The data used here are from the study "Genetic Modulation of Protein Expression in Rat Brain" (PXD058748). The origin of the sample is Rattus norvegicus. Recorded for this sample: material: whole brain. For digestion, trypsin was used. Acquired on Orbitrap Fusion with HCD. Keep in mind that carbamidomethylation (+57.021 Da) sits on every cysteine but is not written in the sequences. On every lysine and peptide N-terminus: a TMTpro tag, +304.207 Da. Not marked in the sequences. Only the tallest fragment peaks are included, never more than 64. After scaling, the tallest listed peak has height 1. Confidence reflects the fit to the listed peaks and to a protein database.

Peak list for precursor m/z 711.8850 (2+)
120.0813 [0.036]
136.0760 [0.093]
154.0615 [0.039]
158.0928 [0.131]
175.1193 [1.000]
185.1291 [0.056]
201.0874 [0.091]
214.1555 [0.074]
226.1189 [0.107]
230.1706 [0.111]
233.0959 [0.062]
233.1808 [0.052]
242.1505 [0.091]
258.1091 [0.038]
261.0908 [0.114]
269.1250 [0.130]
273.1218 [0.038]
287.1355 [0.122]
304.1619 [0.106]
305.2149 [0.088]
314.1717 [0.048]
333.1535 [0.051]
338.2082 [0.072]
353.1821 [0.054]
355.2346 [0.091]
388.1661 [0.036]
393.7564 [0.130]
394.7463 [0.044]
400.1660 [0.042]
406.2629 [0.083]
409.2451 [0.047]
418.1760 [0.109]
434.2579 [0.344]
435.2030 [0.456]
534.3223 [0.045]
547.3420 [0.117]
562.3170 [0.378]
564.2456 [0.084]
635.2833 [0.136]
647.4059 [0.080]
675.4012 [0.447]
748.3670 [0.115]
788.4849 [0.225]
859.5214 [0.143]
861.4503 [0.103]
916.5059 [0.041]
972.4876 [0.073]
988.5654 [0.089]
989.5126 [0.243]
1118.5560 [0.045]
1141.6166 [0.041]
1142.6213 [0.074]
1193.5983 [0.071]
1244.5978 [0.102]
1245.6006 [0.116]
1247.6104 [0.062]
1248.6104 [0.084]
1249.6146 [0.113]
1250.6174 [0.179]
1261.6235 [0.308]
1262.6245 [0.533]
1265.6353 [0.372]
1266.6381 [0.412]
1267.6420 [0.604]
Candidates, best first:
* EQLLAEMER, 99%
Modified residues: only the fixed ones; Calculated mass: 1421.7509 Da; Mass error: +3.2 ppm; Backbone bonds with an ion: 8 of 8; Residues the ladder does not order: none
Peak annotations: y1 175.1193, y2 304.1619, y3 435.2030, y4 564.2456, y5 635.2833, y6 748.3670, y7 861.4503, y8 989.5126, b1 434.2579, b2 562.3170, b3 675.4012, b4 788.4849, b5 859.5214, b6 988.5654, y1-NH3 158.0928, y2-NH3 287.1355, y3-NH3 418.1760, y8-NH3 972.4876, a1 406.2629, a2 534.3223, a3 647.4059, int. LA 185.1291, int. AE 201.0874, int. QL-CO 214.1555, int. EM-CO 233.0959, int. QL 242.1505, int. EM 261.0908, int. LAE 314.1717, int. QLL 355.2346, cleaved tag 305.2149